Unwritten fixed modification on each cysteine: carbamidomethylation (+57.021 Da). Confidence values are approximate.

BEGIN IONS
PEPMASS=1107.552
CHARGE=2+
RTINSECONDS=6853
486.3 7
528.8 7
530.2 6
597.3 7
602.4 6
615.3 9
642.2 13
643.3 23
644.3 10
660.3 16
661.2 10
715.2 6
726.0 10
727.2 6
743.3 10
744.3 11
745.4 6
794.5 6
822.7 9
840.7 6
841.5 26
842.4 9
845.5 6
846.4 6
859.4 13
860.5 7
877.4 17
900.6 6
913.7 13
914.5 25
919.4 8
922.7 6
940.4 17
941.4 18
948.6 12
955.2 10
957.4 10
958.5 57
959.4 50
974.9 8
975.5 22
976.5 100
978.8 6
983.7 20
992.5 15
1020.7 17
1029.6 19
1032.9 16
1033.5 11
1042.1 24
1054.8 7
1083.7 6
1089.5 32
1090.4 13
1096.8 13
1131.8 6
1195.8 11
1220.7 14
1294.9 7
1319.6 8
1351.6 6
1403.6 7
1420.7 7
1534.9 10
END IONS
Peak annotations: 602.4 (y6) | 1083.7 (y10) | 1220.7 (y11) | 1319.6 (y12) | 660.3 (y12 2+) | 1420.7 (y13) | 1534.9 (y14) | 1029.6 (y19 2+) | 794.5 (b8) | 1131.8 (b11) | 1294.9 (b12) | 1351.6 (b13) | 992.5 (b19 2+) | 1042.1 (b20 2+) | 744.3 (y7-H2O) | 845.5 (y8-H2O) | 846.4 (y8-NH3) | 1403.6 (y13-NH3) | 877.4 (b9-H2O) | 976.5 (b10-H2O)
What it could be:
- GVPVDVINTVHYGTCNGAEVL | almost certain
Modified residues: only the fixed ones
Calculated mass: 2213.0787 Da
Explained intensity: 33%
Bonds covered: 11 of 20
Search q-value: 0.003
Source protein: Lichenan-specific phosphotransferase enzyme IIB component (licB, P46318)
Precursor neutral mass: 2213.089 Da
Specificity: one end was not made by the enzyme

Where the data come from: Sample: Bacillus subtilis subsp. subtilis str. 168. Conditions of this sample: strain: 168 trp+; material: cells; extract: trypsin digest; method: LTQ Orbitrap Elite, CID. Proteins were subjected to digestion with trypsin. The peptide ions were fragmented by CID. Fragment m/z values are accurate only to about 0.5.